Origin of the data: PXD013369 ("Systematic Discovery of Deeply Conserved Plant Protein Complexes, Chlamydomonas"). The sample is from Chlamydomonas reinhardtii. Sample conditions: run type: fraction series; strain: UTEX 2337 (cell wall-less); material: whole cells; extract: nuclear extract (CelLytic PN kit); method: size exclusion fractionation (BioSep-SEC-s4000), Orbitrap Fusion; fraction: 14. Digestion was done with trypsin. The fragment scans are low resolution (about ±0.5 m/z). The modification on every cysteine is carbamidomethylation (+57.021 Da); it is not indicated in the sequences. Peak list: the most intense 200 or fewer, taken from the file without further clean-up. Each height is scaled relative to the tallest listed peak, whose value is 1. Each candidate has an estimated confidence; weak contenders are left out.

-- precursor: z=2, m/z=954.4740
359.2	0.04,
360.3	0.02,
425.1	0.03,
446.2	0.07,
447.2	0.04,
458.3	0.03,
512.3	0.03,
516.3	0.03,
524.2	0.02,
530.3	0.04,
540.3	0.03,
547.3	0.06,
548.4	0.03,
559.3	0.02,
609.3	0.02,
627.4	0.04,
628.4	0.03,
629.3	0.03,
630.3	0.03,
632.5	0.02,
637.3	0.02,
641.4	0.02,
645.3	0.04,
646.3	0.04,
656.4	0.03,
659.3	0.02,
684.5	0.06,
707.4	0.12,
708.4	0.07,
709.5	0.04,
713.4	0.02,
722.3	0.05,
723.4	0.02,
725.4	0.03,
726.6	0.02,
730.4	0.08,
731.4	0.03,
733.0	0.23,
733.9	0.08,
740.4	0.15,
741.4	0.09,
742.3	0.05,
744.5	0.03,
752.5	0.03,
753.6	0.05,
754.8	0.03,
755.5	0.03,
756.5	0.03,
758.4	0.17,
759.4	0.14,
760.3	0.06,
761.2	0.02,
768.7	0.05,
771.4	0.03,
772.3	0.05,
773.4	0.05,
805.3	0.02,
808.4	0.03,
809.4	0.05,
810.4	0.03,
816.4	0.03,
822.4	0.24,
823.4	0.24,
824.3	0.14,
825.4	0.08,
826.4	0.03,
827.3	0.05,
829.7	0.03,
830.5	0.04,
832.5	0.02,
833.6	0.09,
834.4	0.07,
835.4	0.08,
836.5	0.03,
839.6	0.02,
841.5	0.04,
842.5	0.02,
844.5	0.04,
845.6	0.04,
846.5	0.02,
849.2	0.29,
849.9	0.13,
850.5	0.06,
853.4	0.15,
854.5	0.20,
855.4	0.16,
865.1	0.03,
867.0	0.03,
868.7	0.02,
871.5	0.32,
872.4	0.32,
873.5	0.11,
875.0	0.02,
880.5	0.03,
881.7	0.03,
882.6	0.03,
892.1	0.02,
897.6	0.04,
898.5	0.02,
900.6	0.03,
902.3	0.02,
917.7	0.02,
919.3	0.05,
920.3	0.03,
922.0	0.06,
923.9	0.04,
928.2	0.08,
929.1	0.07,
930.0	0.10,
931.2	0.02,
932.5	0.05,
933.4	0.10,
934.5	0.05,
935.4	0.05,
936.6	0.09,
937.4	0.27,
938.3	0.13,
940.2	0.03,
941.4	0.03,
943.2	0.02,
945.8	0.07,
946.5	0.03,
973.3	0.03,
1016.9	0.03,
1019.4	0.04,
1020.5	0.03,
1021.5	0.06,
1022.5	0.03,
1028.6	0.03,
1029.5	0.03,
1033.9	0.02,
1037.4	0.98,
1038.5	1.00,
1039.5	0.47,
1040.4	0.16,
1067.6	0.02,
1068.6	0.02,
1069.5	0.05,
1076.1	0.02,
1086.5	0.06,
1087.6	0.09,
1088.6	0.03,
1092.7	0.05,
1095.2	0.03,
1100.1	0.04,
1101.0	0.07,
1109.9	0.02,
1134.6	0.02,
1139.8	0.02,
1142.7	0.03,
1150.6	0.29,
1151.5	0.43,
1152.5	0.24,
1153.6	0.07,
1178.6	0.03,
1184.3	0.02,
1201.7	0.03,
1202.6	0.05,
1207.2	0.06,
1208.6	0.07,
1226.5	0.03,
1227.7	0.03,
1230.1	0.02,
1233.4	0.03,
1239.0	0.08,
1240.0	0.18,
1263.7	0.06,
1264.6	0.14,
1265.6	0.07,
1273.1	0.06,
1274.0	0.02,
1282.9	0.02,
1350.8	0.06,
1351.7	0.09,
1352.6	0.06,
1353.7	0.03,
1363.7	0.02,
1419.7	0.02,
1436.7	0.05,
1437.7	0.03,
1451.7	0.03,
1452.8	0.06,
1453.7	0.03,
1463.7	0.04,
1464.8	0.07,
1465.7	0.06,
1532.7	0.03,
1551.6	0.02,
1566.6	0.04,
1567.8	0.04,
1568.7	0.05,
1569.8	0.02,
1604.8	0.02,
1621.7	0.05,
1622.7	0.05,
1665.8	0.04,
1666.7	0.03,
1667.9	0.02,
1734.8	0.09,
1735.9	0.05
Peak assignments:
- y3, 359.2
- y4, 446.2
- b5-H2O, 540.3
- y5, 547.3
- y5 iso1, 548.4
- b6-H2O, 627.4
- b6, 645.3
- y6, 707.4
- y6 iso1, 708.4
- a7, 730.4
- b7-H2O, 740.4
- b7-H2O iso1, 741.4
- b7, 758.4
- y7, 822.4
- y15++, 833.6
- b8-H2O, 853.4
- b8, 871.5
- y8-NH3, 933.4
- y8-NH3 iso1, 934.5
- y9-H2O, 1019.4
- y9, 1037.4
- b10-H2O, 1068.6
- b10-NH3, 1069.5
- b10, 1086.5
- y10, 1150.6
- y11, 1263.7
- y13, 1451.7
- b14-NH3, 1532.7
- y15, 1665.8
- y15 iso1, 1666.7
Sequence: IEVDTSLISQDCTSALR [very high]
Mods: only the fixed ones
Cleavages seen: 10 of 16
Protein: Uncharacterized protein (CHLRE_12g554350v5, A0A2K3D5W8)
Order not shown by the fragments: I1-E2, V3-D4, T5-S6, S9-Q10, A15-R17